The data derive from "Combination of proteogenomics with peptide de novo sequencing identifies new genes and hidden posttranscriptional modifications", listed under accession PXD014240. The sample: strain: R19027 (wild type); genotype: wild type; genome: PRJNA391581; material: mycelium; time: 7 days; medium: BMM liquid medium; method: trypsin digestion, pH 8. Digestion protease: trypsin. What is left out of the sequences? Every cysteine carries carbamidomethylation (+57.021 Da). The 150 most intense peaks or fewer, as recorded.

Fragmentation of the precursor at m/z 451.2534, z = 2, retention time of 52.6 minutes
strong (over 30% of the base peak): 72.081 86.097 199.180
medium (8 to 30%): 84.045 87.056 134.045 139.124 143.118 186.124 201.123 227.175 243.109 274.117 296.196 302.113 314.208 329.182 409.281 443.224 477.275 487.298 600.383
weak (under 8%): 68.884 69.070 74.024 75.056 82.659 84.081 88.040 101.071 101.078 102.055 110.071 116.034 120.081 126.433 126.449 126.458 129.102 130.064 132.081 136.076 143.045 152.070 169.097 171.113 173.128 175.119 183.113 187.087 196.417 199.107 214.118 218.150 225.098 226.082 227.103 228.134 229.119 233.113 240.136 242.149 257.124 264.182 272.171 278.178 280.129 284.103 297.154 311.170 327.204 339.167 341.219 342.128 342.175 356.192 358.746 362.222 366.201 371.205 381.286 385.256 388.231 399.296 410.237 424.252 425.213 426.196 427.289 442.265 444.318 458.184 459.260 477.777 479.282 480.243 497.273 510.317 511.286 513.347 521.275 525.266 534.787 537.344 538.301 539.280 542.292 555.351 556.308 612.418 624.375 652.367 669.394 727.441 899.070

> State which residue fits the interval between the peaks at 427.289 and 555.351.
Observed 128.062, residue mass 128.059, matched to glutamine (Q).

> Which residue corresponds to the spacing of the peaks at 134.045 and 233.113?
The spacing of 99.068 matches valine (V), whose residue mass is 99.068.

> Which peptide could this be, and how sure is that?
IISLQNVD [0.99]

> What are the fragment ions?
72.081 Imm-V | 86.097 Imm-L/I | 199.180 a2 | 134.045 y1 | 87.056 Imm-N | 227.175 b2 | 314.208 b3 | 409.281 b4-18 | 329.182 internal SLQ | 243.109 internal QN | 296.196 b3-18 | 201.123 internal IS | 443.224 internal SLQN | 84.045 Imm-Q-17 | 186.124 internal NV-28 | 669.394 b6 | 555.351 b5 | 88.040 Imm-D | 101.071 Imm-Q | 233.113 y2 | 442.265 internal ISLQ | 173.128 internal IS-28 | 214.118 internal NV | 356.192 internal LQN | 116.034 y1-18 | 242.149 internal LQ | 427.289 b4 | 399.296 a4 | 652.367 b6-17 | 537.344 b5-18 | 458.184 y4-17 | 183.113 internal IS-18 | 342.175 internal QNV | 311.170 internal SLQ-18